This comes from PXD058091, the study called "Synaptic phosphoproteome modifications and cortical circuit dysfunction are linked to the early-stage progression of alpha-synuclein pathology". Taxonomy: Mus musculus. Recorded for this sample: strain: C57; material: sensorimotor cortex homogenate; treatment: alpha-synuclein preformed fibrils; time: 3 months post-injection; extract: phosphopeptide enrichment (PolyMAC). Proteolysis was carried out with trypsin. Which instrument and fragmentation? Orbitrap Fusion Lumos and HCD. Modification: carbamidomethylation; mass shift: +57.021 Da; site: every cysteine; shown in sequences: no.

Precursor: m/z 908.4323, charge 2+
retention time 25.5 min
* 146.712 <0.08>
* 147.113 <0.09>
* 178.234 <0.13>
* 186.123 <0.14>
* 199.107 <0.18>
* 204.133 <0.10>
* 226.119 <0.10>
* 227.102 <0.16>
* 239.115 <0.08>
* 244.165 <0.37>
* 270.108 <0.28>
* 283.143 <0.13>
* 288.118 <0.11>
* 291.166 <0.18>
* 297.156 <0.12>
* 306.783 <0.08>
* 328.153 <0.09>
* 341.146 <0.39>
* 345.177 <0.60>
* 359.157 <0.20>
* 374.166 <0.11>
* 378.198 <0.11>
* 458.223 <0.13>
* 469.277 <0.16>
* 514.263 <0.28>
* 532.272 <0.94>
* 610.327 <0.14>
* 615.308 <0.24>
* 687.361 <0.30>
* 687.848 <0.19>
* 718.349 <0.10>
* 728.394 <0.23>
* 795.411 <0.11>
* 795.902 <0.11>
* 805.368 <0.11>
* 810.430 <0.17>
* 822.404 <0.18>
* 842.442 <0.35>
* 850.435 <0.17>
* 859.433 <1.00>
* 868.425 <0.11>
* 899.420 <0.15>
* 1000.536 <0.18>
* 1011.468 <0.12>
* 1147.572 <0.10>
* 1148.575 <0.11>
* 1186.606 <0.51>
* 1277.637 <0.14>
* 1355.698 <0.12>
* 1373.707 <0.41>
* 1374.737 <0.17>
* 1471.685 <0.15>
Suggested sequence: KTDPEFSGKLT(ph)PGSSGK (prob. 99%)
Matched intensity: 47%; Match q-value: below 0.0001
Peak labels:
* 146.712 <0.08> "?"
* 147.113 <0.09> "y1"
* 178.234 <0.13> "?"
* 186.123 <0.14> "y2-H2O"
* 199.107 <0.18> "int(PE-CO)"
* 204.133 <0.10> "y2"
* 226.119 <0.10> "?"
* 227.102 <0.16> "int(PE)"
* 239.115 <0.08> "?"
* 244.165 <0.37> "?"
* 270.108 <0.28> "?"
* 283.143 <0.13> "?"
* 288.118 <0.11> "?"
* 291.166 <0.18> "y3"
* 297.156 <0.12> "?"
* 306.783 <0.08> "?"
* 328.153 <0.09> "b3-NH3"
* 341.146 <0.39> "?"
* 345.177 <0.60> "b3"
* 359.157 <0.20> "?"
* 374.166 <0.11> "?"
* 378.198 <0.11> "y4"
* 458.223 <0.13> "?"
* 469.277 <0.16> "?"
* 514.263 <0.28> "y6-H2O"
* 532.272 <0.94> "y6"
* 610.327 <0.14> "?"
* 615.308 <0.24> "y7-H3PO4"
* 687.361 <0.30> "y14-H3PO4++"
* 687.848 <0.19> "?"
* 718.349 <0.10> "?"
* 728.394 <0.23> "y8-H3PO4"
* 795.411 <0.11> "?"
* 795.902 <0.11> "?"
* 805.368 <0.11> "b7"
* 810.430 <0.17> "?"
* 822.404 <0.18> "?"
* 842.442 <0.35> "?"
* 850.435 <0.17> "?"
* 859.433 <1.00> "?"
* 868.425 <0.11> "?"
* 899.420 <0.15> "precursor-H2O++"
* 1000.536 <0.18> "y11-H3PO4"
* 1011.468 <0.12> "?"
* 1147.572 <0.10> "?"
* 1148.575 <0.11> "?"
* 1186.606 <0.51> "b11-H3PO4"
* 1277.637 <0.14> "?"
* 1355.698 <0.12> "?"
* 1373.707 <0.41> "y14-H3PO4"
* 1374.737 <0.17> "?"
* 1471.685 <0.15> "y14"